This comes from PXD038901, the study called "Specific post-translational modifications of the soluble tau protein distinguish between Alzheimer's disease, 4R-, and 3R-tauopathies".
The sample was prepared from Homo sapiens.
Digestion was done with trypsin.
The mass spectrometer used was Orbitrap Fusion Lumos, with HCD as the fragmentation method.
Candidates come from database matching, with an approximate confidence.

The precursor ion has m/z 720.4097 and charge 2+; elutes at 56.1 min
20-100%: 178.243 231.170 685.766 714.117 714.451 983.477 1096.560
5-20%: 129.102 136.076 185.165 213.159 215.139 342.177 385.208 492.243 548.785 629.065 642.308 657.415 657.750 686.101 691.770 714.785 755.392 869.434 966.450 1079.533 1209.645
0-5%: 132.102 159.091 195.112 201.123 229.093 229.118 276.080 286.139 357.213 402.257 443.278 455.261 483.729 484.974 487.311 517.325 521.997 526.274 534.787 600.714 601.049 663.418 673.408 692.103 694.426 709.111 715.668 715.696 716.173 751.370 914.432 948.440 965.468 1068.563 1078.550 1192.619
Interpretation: IDGVEQLNNILVI [very high, 99%]
Molecular formula: C64H110N16O21
Monoisotopic mass: 1438.8031 Da
Precursor mass error: +1.2 ppm
Bond coverage: 10 of 12
Protein's organism: Homo sapiens
Observed mass: 1438.805 Da
Cleavage: one end was not made by the enzyme
Peak labels: 132.102 y1, 201.123 a2, 213.159 y2-H2O, 229.118 b2, 231.170 y2, 286.139 b3, 342.177 int(LNN), 357.213 a4, 385.208 b4, 455.261 int(LNNI), 642.308 b6, 755.392 b7, 869.434 b8, 965.468 b9-H2O, 966.450 b9-NH3, 983.477 b9, 1068.563 a10, 1078.550 b10-H2O, 1079.533 b10-NH3, 1096.560 b10, 1192.619 b11-NH3, 1209.645 b11